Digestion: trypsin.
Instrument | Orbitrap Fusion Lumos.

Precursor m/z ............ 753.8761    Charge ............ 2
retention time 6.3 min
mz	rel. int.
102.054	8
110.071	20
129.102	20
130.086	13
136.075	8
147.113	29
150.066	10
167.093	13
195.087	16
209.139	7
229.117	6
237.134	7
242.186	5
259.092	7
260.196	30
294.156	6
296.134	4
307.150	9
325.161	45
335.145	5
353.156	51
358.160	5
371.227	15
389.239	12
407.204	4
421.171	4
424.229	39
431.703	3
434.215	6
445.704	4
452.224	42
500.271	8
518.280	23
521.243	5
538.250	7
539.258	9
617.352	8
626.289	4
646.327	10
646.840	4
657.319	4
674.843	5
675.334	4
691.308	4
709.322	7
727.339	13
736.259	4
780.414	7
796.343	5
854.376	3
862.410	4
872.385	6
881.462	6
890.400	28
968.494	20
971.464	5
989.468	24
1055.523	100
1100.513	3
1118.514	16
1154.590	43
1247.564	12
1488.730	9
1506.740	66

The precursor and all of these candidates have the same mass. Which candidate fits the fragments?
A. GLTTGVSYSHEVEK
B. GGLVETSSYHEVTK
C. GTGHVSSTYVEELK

GTGHVSSTYVEELK, choice C.

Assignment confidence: 99%
Assigned peaks: 102.054 -> immonium E, 110.071 -> immonium H, 129.102 -> y1-H2O, 130.086 -> y1-NH3, 136.075 -> immonium Y, 147.113 -> y1, 167.093 -> int GH-CO, 195.087 -> int GH, 209.139 -> int HV-CO, 229.117 -> int VE, 237.134 -> int HV, 242.186 -> y2-H2O, 259.092 -> int EE, 260.196 -> y2, 294.156 -> int GHV, 296.134 -> int TGH, 325.161 -> a4, 335.145 -> b4-H2O, 353.156 -> b4, 358.160 -> int VEE, 371.227 -> y3-H2O, 389.239 -> y3, 424.229 -> a5, 434.215 -> b5-H2O, 445.704 -> b9^2, 452.224 -> b5, 500.271 -> y4-H2O, 518.280 -> y4, 521.243 -> b6-H2O, 539.258 -> b6, 617.352 -> y5, 626.289 -> b7, 646.327 -> y11^2, 674.843 -> y12^2, 709.322 -> b8-H2O, 727.339 -> b8, 780.414 -> y6, 862.410 -> a9, 872.385 -> b9-H2O, 881.462 -> y7, 890.400 -> b9, 968.494 -> y8, 971.464 -> b10-H2O, 989.468 -> b10, 1055.523 -> y9, 1118.514 -> b11, 1154.590 -> y10, 1247.564 -> b12, 1506.740 -> precursor